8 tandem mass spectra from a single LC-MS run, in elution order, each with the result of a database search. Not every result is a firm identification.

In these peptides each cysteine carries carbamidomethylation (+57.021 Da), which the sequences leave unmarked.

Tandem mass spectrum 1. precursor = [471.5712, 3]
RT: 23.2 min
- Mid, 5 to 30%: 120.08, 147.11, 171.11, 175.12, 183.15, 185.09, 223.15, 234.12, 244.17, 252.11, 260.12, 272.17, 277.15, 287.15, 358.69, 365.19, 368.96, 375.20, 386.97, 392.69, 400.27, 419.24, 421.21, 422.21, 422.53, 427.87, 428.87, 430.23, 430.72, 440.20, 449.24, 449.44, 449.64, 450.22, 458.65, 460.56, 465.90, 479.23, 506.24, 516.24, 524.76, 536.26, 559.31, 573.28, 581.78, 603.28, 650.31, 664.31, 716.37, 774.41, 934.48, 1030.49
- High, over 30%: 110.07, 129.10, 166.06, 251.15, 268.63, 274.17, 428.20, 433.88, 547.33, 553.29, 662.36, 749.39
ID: IHNNGQSDFRPK, probability 0.99
Mass error: -2.7 ppm; Protein match: Lysyl oxidase homolog 2 (LOXL2, Q9Y4K0); Taxon: Homo sapiens; Observed mass: 1411.692 Da; Order not fixed by the main ion series: none
Ion assignments:
- 110.07: imm(H)
- 120.08: imm(F)
- 129.10: y1-H2O
- 147.11: y1
- 223.15: a2
- 244.17: y2
- 251.15: b2
- 252.11: internal HN
- 260.12: b5-NH3++
- 268.63: b5++
- 274.17: y4++
- 365.19: b3
- 375.20: y6++
- 400.27: y3
- 430.23: y7-H2O++
- 430.72: y7-NH3++
- 433.88: y11+++
- 465.90: precursor-NH3+++
- 479.23: b4
- 506.24: internal SDFR
- 516.24: y9-NH3++
- 536.26: b5
- 547.33: y4
- 581.78: y10++
- 650.31: y11++
- 662.36: y5
- 664.31: b6
- 749.39: y6
- 934.48: y8

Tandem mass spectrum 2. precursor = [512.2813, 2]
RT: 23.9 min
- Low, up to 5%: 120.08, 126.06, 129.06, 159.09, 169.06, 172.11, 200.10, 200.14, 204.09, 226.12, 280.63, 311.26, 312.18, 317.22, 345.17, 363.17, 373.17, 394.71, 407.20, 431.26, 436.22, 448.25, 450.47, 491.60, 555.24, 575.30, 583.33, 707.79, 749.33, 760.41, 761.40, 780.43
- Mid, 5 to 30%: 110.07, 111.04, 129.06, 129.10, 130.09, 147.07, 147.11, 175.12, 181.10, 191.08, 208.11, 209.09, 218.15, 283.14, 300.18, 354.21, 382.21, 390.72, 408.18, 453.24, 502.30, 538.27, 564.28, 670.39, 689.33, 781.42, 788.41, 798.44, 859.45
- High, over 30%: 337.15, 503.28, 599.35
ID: QPQAPANVAK, probability 0.99
Mass error: -2.8 ppm; Protein match: Lysyl oxidase homolog 2 (LOXL2, Q9Y4K0); Taxon: Homo sapiens; Observed mass: 1022.548 Da; Order not fixed by the main ion series: none
Ion assignments:
- 129.10: y1-H2O
- 130.09: y1-NH3
- 147.11: y1
- 172.11: internal QA-CO
- 200.10: internal QA
- 200.14: y2-H2O
- 208.11: b2-H2O
- 209.09: b2-NH3
- 218.15: y2
- 226.12: b2
- 283.14: internal PAN
- 300.18: y6++
- 317.22: y3
- 337.15: b3-NH3
- 382.21: internal PANV
- 407.20: b4-H2O
- 408.18: b4-NH3
- 431.26: y4
- 448.25: y9++
- 453.24: internal PANVA
- 502.30: y5
- 503.28: precursor-H2O++
- 575.30: b6-H2O
- 599.35: y6
- 670.39: y7
- 689.33: b7-H2O
- 781.42: y8-NH3
- 788.41: b8-H2O
- 798.44: y8
- 859.45: b9-H2O

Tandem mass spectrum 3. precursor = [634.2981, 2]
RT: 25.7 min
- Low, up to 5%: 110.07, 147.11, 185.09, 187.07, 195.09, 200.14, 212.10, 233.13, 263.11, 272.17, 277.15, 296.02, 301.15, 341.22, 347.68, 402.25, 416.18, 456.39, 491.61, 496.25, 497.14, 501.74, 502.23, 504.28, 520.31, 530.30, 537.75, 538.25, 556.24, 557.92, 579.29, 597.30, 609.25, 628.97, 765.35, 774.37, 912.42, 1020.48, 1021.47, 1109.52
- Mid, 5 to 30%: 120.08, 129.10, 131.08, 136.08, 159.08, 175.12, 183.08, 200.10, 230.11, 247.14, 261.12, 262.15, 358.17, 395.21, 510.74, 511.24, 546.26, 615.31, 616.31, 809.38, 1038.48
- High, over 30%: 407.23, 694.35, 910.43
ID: SAAQTDPTTGYR, probability 0.99
Mass error: -1.9 ppm; Protein match: Lysyl oxidase homolog 2 (LOXL2, Q9Y4K0); Taxon: Homo sapiens; Observed mass: 1266.582 Da; Order not fixed by the main ion series: S1-A2, G10-Y11
Ion assignments:
- 131.08: a2
- 136.08: imm(Y)
- 159.08: b2
- 175.12: y1
- 200.10: internal AQ
- 212.10: b3-H2O
- 230.11: b3
- 301.15: internal AQT
- 347.68: y6++
- 358.17: b4
- 395.21: y3
- 416.18: internal AQTD
- 496.25: y4
- 510.74: y9-H2O++
- 511.24: y9-H2O++ isotope
- 546.26: y10-H2O++
- 579.29: y5-H2O
- 597.30: y5
- 694.35: y6
- 809.38: y7
- 910.43: y8
- 1020.48: y9-H2O
- 1038.48: y9
- 1109.52: y10

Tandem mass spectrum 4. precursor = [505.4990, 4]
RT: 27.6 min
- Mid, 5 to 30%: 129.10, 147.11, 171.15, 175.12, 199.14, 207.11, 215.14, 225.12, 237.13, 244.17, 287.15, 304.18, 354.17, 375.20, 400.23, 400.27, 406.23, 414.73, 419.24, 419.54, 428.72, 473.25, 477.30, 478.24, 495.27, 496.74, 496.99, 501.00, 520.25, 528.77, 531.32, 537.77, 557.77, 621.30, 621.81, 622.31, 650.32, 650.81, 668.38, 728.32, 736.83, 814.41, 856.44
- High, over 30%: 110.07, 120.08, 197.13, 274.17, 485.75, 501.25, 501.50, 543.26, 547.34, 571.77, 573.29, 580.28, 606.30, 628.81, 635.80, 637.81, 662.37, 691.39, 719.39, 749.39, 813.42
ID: RFSSQIHNN(deam)GQSDFRPK, probability 0.95
Mass error: -2.4 ppm; Protein match: Lysyl oxidase homolog 2 (LOXL2, Q9Y4K0); Taxon: Homo sapiens; Observed mass: 2017.967 Da; Order not fixed by the main ion series: R1-F2, F14-R15
Ion assignments:
- 110.07: imm(H)
- 120.08: imm(F)
- 129.10: y1-H2O
- 147.11: y1
- 244.17: y2
- 274.17: y4++
- 287.15: b2-NH3
- 304.18: b2
- 375.20: y6++
- 428.72: b7++
- 478.24: b4
- 485.75: b8++
- 501.00: precursor-H2O++++
- 501.25: precursor-NH3++++
- 501.50: precursor-NH3++++ isotope
- 543.26: b9++
- 547.34: y4
- 571.77: b10++
- 606.30: b5
- 635.80: b11++
- 650.81: y11++
- 662.37: y5
- 691.39: a6
- 719.39: b6
- 728.32: b13-NH3++
- 736.83: b13++
- 749.39: y6
- 856.44: b7

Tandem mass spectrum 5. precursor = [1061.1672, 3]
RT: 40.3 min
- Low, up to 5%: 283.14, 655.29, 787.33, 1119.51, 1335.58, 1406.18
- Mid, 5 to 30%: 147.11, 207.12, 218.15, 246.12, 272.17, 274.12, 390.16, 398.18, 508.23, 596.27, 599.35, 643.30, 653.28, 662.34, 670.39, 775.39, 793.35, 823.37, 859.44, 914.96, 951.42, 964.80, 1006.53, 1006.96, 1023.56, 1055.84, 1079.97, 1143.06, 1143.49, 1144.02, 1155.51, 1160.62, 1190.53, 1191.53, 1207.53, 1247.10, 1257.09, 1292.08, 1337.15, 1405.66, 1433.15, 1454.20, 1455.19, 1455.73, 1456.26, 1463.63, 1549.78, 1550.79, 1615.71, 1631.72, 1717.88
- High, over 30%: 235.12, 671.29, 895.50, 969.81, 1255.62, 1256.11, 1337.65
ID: SWPHYPEYFQQPAPEYHQPQAPANVAK at M+1, probability 0.85
Protein match: Lysyl oxidase homolog 2 (LOXL2, Q9Y4K0); Taxon: Homo sapiens; Observed mass: 3180.480 Da (M+1 peak); Order not fixed by the main ion series: S1-W2, P6-F9, P12-A13, P14-E15, P19-Q20, P22-V25
Ion assignments:
- 147.11: y1
- 207.12: internal PH-CO
- 218.15: y2
- 235.12: internal PH
- 246.12: a2
- 274.12: b2
- 283.14: internal PAN
- 390.16: internal YPE
- 398.18: internal PHY
- 508.23: b4
- 599.35: y6
- 643.30: a5
- 653.28: b5-H2O
- 655.29: internal PEYHQ
- 662.34: y12++
- 670.39: y7
- 671.29: b5
- 775.39: y14++
- 793.35: internal PEYFQQ
- 859.44: y16++
- 895.50: y9
- 914.96: y17-NH3++
- 969.81: y25+++
- 1006.53: y10-NH3
- 1023.56: y10
- 1143.49: b18++
- 1160.62: y11
- 1207.53: b9
- 1247.10: y22-NH3++
- 1255.62: y22++
- 1335.58: b10
- 1337.15: y23++
- 1337.65: y23++ isotope
- 1405.66: y24++
- 1454.20: y25++
- 1463.63: b11
- 1549.78: y14
- 1550.79: y14 isotope
- 1631.72: b13
- 1717.88: y16

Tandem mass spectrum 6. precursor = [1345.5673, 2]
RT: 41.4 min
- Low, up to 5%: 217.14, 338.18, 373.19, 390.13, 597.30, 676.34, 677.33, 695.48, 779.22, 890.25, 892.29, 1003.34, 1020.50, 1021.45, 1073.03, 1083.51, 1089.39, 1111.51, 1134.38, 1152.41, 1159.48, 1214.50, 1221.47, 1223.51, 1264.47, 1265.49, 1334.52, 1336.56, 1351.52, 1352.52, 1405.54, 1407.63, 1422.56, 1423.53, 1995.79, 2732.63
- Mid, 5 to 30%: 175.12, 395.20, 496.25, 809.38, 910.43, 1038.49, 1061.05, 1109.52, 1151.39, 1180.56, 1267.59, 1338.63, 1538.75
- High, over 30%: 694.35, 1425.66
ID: LQCAM(ox)EENCLSASAAQTDPTTGYR, probability 0.99
Mass error: -8.1 ppm; Protein match: Lysyl oxidase homolog 2 (LOXL2, Q9Y4K0); Taxon: Homo sapiens; Observed mass: 2689.120 Da; Order not fixed by the main ion series: L1-C9
Ion assignments:
- 175.12: y1
- 338.18: y2
- 395.20: y3
- 496.25: y4
- 597.30: y5
- 676.34: y6-H2O
- 677.33: y6-NH3
- 694.35: y6
- 809.38: y7
- 910.43: y8
- 1038.49: y9
- 1109.52: y10
- 1152.41: b9
- 1180.56: y11
- 1265.49: b10
- 1267.59: y12
- 1334.52: b11-H2O
- 1338.63: y13
- 1352.52: b11
- 1425.66: y14
- 1538.75: y15

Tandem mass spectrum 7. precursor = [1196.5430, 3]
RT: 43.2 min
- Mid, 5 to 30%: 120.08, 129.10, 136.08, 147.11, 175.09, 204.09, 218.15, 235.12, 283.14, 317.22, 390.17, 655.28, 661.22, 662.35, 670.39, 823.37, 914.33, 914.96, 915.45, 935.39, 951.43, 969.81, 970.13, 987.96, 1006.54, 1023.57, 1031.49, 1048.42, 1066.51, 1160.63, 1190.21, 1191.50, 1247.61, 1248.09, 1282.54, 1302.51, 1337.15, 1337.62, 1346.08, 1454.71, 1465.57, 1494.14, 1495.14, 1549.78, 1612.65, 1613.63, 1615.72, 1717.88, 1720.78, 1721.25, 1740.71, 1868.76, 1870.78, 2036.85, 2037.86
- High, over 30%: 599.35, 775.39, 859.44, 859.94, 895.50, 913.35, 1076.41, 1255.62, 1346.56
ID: QYDSWPHYPEYFQQPAPEYHQPQAPANVAK at M+1, probability 0.60; else Q(deam)YDSWPHYPEYFQQPAPEYHQPQAPANVAK, probability 0.15; else QYDSWPHYPEYFQQ(deam)PAPEYHQPQAPANVAK, probability 0.05
Protein match: Lysyl oxidase homolog 2 (LOXL2, Q9Y4K0); Taxon: Homo sapiens; Observed mass: 3586.607 Da (M+1 peak)
Ion assignments, taking the likeliest candidate:
- 120.08: imm(F)
- 129.10: y1-H2O
- 136.08: imm(Y)
- 147.11: y1
- 218.15: y2
- 235.12: internal PH
- 283.14: internal PAN
- 317.22: y3
- 390.17: internal YPE
- 599.35: y6
- 655.28: internal PEYHQ
- 662.35: y12++
- 670.39: y7
- 775.39: y14++
- 859.44: y16++
- 859.94: y16++ isotope
- 895.50: y9
- 914.96: y17-NH3++
- 935.39: b14++
- 1006.54: y10-NH3
- 1023.57: y10
- 1160.63: y11
- 1190.21: precursor-H2O+++
- 1255.62: y22++
- 1282.54: b20++
- 1337.15: y23++
- 1346.56: b21++
- 1549.78: y14
- 1717.88: y16
- 1720.78: b29++
- 2037.86: b16

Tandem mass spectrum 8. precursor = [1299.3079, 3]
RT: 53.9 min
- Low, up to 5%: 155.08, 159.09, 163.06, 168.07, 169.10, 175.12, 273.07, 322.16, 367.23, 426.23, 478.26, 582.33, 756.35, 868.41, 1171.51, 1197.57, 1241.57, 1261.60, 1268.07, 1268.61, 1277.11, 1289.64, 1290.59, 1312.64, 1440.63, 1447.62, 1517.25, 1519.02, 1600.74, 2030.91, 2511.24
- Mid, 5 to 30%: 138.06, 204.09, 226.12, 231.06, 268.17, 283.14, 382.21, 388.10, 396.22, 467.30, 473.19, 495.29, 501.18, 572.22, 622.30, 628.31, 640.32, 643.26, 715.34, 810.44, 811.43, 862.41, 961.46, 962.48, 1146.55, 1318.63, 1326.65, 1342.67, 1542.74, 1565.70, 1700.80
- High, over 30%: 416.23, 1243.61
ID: GPQVSLDPMKNVTCENGLPAVVSCVPGQVFSPDGPSR, probability 0.85
Mass error: +8.1 ppm; Protein match: Lysyl oxidase homolog 2 (LOXL2, Q9Y4K0); Taxon: Homo sapiens; Observed mass: 3894.902 Da; Order not fixed by the main ion series: G1-P2, S5-L6, D7-C24, G27-Q28, P32-D33, G34-S36
Ion assignments:
- 155.08: b2
- 169.10: internal PA
- 175.12: y1
- 226.12: internal PQ
- 268.17: internal GLP
- 283.14: b3
- 367.23: internal PAVV
- 382.21: b4
- 416.23: y4
- 582.33: b6
- 622.30: y12++
- 628.31: y6
- 715.34: y7
- 862.41: y8
- 961.46: y9
- 1146.55: y11
- 1243.61: y12
- 1268.61: b24-H2O++
- 1318.63: b25-NH3++
- 1342.67: y13
- 1542.74: y29-H2O++

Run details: Species: Homo sapiens. Fragmentation used: HCD.